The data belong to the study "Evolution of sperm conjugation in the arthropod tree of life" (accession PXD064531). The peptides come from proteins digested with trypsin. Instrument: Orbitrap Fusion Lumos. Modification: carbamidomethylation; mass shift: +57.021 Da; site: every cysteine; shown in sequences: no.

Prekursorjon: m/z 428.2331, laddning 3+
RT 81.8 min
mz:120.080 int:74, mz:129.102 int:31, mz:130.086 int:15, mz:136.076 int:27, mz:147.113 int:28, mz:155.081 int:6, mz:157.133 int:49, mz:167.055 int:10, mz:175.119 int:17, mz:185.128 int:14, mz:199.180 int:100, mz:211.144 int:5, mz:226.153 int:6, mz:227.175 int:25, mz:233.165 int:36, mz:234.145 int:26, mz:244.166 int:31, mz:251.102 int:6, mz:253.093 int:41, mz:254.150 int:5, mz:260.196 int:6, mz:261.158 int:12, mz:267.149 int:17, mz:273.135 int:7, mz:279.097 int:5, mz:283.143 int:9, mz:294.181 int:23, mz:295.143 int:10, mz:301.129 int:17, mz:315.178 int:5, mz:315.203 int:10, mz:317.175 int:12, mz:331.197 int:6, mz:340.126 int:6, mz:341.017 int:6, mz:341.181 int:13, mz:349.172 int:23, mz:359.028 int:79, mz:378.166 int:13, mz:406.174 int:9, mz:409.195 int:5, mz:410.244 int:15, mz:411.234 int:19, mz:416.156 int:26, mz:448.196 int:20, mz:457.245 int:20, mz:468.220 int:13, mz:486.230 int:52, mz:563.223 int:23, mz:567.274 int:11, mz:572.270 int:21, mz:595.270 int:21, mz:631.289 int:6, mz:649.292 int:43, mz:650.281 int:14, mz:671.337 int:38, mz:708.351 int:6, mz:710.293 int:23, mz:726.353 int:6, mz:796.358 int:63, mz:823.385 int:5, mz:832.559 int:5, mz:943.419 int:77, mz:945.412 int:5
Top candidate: ILIFFYHDSK
Confidence: 99%
PTMs: none
Share of listed intensity explained: 55%
Precursor neutral mass: 1281.677 Da
Residues whose order the peaks leave open: I3-F4
Annotation:
mz:120.080 int:74 imm. F, mz:129.102 int:31 y1-H2O, mz:130.086 int:15 y1-NH3, mz:136.076 int:27 imm. Y, mz:147.113 int:28 y1, mz:155.081 int:6 n/a, mz:157.133 int:49 n/a, mz:167.055 int:10 n/a, mz:175.119 int:17 n/a, mz:185.128 int:14 n/a, mz:199.180 int:100 a2, mz:211.144 int:5 n/a, mz:226.153 int:6 n/a, mz:227.175 int:25 b2, mz:233.165 int:36 internal-IF-CO, mz:234.145 int:26 y2, mz:244.166 int:31 n/a, mz:251.102 int:6 n/a, mz:253.093 int:41 internal-HD, mz:254.150 int:5 n/a, mz:260.196 int:6 n/a, mz:261.158 int:12 internal-IF, mz:267.149 int:17 internal-FF-CO, mz:273.135 int:7 internal-YH-CO, mz:279.097 int:5 n/a, mz:283.143 int:9 n/a, mz:294.181 int:23 n/a, mz:295.143 int:10 internal-FF, mz:301.129 int:17 internal-YH, mz:315.178 int:5 n/a, mz:315.203 int:10 n/a, mz:317.175 int:12 n/a, mz:331.197 int:6 n/a, mz:340.126 int:6 internal-HDS, mz:341.017 int:6 n/a, mz:341.181 int:13 n/a, mz:349.172 int:23 y3, mz:359.028 int:79 n/a, mz:378.166 int:13 n/a, mz:406.174 int:9 n/a, mz:409.195 int:5 n/a, mz:410.244 int:15 n/a, mz:411.234 int:19 n/a, mz:416.156 int:26 internal-YHD, mz:448.196 int:20 internal-FYH, mz:457.245 int:20 n/a, mz:468.220 int:13 y4-H2O, mz:486.230 int:52 y4, mz:563.223 int:23 internal-FYHD, mz:567.274 int:11 n/a, mz:572.270 int:21 n/a, mz:595.270 int:21 internal-FFYH, mz:631.289 int:6 y5-H2O, mz:649.292 int:43 y5, mz:650.281 int:14 n/a, mz:671.337 int:38 n/a, mz:708.351 int:6 n/a, mz:710.293 int:23 n/a, mz:726.353 int:6 n/a, mz:796.358 int:63 y6, mz:823.385 int:5 n/a, mz:832.559 int:5 n/a, mz:943.419 int:77 n/a, mz:945.412 int:5 n/a